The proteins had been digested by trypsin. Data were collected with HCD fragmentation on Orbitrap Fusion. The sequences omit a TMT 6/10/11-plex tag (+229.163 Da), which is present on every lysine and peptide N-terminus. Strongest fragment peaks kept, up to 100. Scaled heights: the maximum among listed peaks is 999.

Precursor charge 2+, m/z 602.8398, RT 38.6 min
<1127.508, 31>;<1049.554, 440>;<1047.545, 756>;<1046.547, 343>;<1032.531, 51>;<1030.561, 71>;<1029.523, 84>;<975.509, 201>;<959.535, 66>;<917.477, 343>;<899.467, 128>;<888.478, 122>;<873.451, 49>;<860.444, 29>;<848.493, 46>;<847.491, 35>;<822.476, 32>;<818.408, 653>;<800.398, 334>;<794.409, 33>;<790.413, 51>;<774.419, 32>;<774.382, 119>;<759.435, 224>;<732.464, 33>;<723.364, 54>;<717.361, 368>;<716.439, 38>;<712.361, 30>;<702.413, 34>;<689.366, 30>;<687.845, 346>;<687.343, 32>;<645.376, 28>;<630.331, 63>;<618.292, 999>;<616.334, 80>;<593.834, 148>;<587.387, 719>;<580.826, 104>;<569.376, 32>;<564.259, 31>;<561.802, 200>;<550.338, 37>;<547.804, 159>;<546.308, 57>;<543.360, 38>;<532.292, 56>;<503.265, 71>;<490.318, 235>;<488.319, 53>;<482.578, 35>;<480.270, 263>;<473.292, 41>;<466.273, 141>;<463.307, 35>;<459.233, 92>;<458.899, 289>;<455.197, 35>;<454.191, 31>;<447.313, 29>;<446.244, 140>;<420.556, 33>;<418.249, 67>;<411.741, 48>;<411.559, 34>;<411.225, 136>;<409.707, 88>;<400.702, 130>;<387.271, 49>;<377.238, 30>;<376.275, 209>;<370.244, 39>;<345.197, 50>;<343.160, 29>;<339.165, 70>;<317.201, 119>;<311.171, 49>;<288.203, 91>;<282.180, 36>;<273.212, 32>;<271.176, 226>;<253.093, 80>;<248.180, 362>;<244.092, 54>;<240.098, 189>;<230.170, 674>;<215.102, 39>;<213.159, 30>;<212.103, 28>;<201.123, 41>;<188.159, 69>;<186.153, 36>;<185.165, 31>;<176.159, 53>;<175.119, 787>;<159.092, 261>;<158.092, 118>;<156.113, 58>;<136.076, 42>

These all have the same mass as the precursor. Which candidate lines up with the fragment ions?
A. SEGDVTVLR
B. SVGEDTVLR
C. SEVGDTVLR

A, which is SEGDVTVLR.

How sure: confident, 99%
Identified fragments: b4 618.292; y1 175.119; y5 587.387; intact tag 230.170; b6 818.408; b5 717.361; b7 917.477; b6-H2O 800.398; y2-NH3 271.176; y7 759.435; prec-H2O(2+) 593.834; b2 446.244; b7-H2O 899.467; y8 888.478; b1 317.201; y1-NH3 158.092; y2 288.203; b3 503.265; b8 1030.561; a2 418.249; y4 488.319; a6 790.413; y3 387.271; internal VT 201.123; internal DV 215.102; y3-NH3 370.244; y6 702.413; y5-H2O 569.376; internal VL-CO 185.165; internal VL 213.159; a5 689.366